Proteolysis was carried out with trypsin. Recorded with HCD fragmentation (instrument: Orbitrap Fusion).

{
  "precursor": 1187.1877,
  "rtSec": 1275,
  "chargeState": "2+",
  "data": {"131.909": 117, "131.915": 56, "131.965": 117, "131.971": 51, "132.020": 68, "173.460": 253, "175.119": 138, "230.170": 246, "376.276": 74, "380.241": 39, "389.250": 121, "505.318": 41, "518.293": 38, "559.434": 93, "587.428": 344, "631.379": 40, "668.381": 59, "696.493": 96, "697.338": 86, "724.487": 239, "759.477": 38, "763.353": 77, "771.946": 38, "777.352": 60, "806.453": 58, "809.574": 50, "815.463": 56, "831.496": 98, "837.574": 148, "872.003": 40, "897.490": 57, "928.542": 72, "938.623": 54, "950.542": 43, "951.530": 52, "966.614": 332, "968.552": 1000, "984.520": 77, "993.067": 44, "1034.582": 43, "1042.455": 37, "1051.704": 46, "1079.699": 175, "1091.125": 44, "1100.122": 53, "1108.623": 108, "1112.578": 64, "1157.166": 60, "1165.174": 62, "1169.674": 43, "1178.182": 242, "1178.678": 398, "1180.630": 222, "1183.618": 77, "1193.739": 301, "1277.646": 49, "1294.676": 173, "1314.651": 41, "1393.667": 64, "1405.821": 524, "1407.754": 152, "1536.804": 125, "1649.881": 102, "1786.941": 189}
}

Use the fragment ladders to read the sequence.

Precursor m/z 1187.1877, charge 2+, neutral mass 2372.361 Da.

y series | from C-terminus | start H2O + H+ (19.018):
y1 175.119: +156.101 = R
y3 389.250: +214.131 = a gap that could be L/I + T
y4 518.293: +129.043 = E
y5 631.379: +113.086 = L/I
y7 831.496: +200.117 = a gap that could be L/I + S, or T + V
y8 968.552: +137.056 = H
y10 1180.630: +212.078 = a gap that could be D + P
y11 1294.676: +114.046 = N
y12 1407.754: +113.078 = L/I
y13 1536.804: +129.050 = E
y14 1649.881: +113.077 = L/I
y15 1786.941: +137.060 = H
From: last y ion; to: whole peptide (MH+); difference: 586.43 = K(+229.16) with the terminal +229.16

b series read N-terminus first; origin at a proton (1.007):
b1 587.428: +586.421 = K(+229.16) with the terminal +229.16
b2 724.487: +137.059 = H
b3 837.574: +113.087 = L/I
b4 966.614: +129.040 = E
b5 1079.699: +113.085 = L/I
b6 1193.739: +114.040 = N
b8 1405.821: +212.082 = a gap that could be D + P

Sequence with mass gaps: [TMT6plex]-K[TMT6plex]HLELN<212.082>H<200.117>LE<214.131>R. L is written for L/I.

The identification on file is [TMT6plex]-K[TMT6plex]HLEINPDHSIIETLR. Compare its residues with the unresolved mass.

212.082 Da is PD, whose residues add up to 212.080.
200.117 Da is SI, whose residues add up to 200.116.
214.131 Da is TL, whose residues add up to 214.132.
Whole peptide: calculated 2372.358 Da, measured 2372.361.

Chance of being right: 99%
Peak labels: y1 at 175.12, tag ion at 230.17, y3 at 389.25, y4 at 518.29, a1 at 559.43, b1 at 587.43, y5 at 631.38, a2 at 696.49, b2 at 724.49, b9^2+ at 771.95, b10-H2O^2+ at 806.45, a3 at 809.57, b10^2+ at 815.46, y7 at 831.50, b3 at 837.57, b11^2+ at 872.00, b12^2+ at 928.54, a4 at 938.62, y8-H2O at 950.54, y8-NH3 at 951.53, b4 at 966.61, y8 at 968.55, b13^2+ at 993.07, b14-H2O^2+ at 1034.58, a5 at 1051.70, b5 at 1079.70, b15-H2O^2+ at 1091.13, b15^2+ at 1100.12, prec-H2O^2+ at 1178.18, prec-NH3^2+ at 1178.68, y10 at 1180.63, b6 at 1193.74, y11-NH3 at 1277.65, y11 at 1294.68, b8 at 1405.82, y12 at 1407.75, y13 at 1536.80, y14 at 1649.88, y15 at 1786.94
Apparently also in the isolation window: [TMT6plex]-GK[TMT6plex]DTC[Carbamidomethyl]EEDC[Carbamidomethyl]PGSTMGYMAQSTQYEK[TMT6plex] [z=3] - y1 at 376.28, y2 at 505.32, y3 at 668.38, b3 at 759.48, y5 at 897.49, y6 at 984.52, y7 at 1112.58, y8 at 1183.62, y9 at 1314.65, b8 at 1393.67